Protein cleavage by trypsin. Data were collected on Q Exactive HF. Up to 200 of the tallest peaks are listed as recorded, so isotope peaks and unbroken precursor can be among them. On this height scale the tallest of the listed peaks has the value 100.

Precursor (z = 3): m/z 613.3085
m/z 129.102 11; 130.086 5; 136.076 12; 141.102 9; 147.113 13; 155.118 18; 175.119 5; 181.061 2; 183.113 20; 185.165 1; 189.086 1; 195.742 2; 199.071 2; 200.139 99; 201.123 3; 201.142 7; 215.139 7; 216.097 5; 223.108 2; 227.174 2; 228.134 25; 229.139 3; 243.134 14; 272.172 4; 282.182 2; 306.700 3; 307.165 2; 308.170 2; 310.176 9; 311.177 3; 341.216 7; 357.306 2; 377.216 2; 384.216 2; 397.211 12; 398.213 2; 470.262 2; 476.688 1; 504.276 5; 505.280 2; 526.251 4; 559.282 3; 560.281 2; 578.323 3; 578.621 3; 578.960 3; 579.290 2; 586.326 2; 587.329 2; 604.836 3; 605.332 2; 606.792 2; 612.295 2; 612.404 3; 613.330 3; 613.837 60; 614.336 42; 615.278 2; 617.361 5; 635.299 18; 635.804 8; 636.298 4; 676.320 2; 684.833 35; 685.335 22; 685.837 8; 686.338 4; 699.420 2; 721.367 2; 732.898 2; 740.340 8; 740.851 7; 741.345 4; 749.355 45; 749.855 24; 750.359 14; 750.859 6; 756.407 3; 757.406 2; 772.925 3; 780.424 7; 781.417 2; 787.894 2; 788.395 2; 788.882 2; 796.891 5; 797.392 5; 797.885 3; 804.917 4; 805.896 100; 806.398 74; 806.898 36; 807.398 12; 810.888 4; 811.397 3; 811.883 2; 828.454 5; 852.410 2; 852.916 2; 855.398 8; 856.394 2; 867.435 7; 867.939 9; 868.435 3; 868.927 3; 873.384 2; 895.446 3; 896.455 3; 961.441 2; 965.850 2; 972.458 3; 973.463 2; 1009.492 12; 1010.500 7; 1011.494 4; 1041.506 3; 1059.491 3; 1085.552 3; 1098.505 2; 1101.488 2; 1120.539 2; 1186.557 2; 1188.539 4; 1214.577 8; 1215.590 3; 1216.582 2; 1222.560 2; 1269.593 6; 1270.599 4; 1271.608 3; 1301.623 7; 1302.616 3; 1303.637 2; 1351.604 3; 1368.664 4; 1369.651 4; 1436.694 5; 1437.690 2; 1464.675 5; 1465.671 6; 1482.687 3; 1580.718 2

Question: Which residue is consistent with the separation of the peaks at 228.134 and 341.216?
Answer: A residue mass of 113.084, that of leucine or isoleucine (L/I), matches the observed gap of 113.082.

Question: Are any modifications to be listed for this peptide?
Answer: No, none.

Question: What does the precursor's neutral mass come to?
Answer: M = (m/z − 1.00728) × 3 = 1836.904 Da.

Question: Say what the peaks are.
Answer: 129.102 y1-H2O, 130.086 y1-NH3, 136.076 imm. Y, 147.113 y1, 200.139 a2, 201.142 a2 13C, 215.139 int LE-CO, 227.174 int IL, 228.134 b2, 229.139 b2 13C, 243.134 int LE, 310.176 y2, 311.177 y2 13C, 341.216 b3, 397.211 y3, 398.213 y3 13C, 470.262 b4, 526.251 y4, 606.792 y10++, 635.299 y11++, 635.804 y11++ 13C, 676.320 y12-NH3++, 684.833 y12++, 685.335 y12++ 13C, 685.837 y12++ 13C2, 686.338 y12++ 13C3, 721.367 b13++, 740.851 y13-NH3++, 749.355 y13++, 749.855 y13++ 13C, 750.359 y13++ 13C2, 750.859 y13++ 13C3, 796.891 y14-H2O++, 797.392 y14-NH3++, 805.896 y14++, 806.398 y14++ 13C, 806.898 y14++ 13C2, 807.398 y14++ 13C3, 855.398 y7, 856.394 y7 13C, 1269.593 y11, 1270.599 y11 13C, 1271.608 y11 13C2, 1368.664 y12

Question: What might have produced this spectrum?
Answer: {"NILEVGNSRPTMESYK": 0.99}

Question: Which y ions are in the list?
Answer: y1, y2, y3, y4, y7, y10, y11, y12, y13 and y14.

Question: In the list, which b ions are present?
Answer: b2, b3, b4 and b13.

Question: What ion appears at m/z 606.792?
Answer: m/z 606.792 = y10++; the last 10 residues (NSRPTMESYK), charge 2+.

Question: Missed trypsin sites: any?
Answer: Missed cleavages: none.